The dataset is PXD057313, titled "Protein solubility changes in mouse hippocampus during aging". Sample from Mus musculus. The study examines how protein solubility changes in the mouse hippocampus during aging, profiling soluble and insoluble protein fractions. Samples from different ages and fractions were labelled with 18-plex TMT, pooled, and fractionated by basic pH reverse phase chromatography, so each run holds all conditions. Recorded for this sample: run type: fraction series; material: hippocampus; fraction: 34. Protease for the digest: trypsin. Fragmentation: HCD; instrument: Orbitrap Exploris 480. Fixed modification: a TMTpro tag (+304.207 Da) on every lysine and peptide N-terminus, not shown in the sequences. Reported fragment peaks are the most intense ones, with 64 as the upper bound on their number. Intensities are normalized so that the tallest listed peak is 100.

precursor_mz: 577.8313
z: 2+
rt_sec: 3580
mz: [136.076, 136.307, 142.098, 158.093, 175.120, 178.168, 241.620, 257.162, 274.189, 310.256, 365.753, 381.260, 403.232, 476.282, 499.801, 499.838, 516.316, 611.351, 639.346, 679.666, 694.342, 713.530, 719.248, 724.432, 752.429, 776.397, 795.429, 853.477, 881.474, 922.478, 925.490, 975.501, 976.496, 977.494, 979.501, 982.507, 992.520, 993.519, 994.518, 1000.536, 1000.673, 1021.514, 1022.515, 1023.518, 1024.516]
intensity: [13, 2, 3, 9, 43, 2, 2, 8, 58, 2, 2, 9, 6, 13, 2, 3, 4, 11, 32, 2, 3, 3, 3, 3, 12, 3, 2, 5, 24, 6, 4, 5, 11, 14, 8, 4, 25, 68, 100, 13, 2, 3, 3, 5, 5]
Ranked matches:
* GNYIEVR, very strong, 99%
Mods: only the fixed ones
Monoisotopic mass: 1153.6416 Da
Precursor error: +5.6 ppm
Explained intensity: 43%
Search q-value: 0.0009
Matched peaks:
- 136.076: immonium Y
- 158.093: y1-NH3
- 175.120: y1
- 257.162: y2-NH3
- 274.189: y2
- 403.232: y3
- 476.282: b2
- 516.316: y4
- 611.351: a3
- 639.346: b3
- 724.432: a4
- 752.429: b4
- 776.397: y6-NH3
- 853.477: a5
- 881.474: b5